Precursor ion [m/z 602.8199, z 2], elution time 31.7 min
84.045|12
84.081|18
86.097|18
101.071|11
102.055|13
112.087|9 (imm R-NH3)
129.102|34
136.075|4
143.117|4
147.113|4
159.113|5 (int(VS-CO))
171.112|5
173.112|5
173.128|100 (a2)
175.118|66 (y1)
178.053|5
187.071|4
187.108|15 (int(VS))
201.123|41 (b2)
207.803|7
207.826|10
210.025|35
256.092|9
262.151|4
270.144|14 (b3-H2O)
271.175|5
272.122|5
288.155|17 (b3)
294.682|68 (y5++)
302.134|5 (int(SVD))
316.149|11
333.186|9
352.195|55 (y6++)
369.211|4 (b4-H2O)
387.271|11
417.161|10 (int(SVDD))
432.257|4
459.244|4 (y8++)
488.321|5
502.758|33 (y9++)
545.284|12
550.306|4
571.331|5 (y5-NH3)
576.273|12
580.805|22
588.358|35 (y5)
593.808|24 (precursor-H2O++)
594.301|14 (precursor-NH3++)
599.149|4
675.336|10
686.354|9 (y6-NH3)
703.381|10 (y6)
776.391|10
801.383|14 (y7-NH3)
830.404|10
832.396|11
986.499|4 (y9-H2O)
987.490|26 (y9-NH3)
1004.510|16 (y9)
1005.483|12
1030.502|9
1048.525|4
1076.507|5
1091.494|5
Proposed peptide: TVSVDDTGVRR (confident, 99%)
Modified residues: none; Chemical formula: C48H85N17O19; Theoretical neutral mass: 1203.6208 Da; Intensity explained: 61%; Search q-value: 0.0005; Protein match: Uncharacterized protein (RAM_39685, A0A9R0UCU5); Protein's organism: Amycolatopsis mediterranei; Precursor neutral mass: 1203.625 Da; Order taken from the database: T1-V2, V4-D5, T7-R10

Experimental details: The sample analysed here came from Amycolatopsis mediterranei S699. Recorded for this sample: material: cells. Digestion enzyme: trypsin. Data acquired on Q Exactive.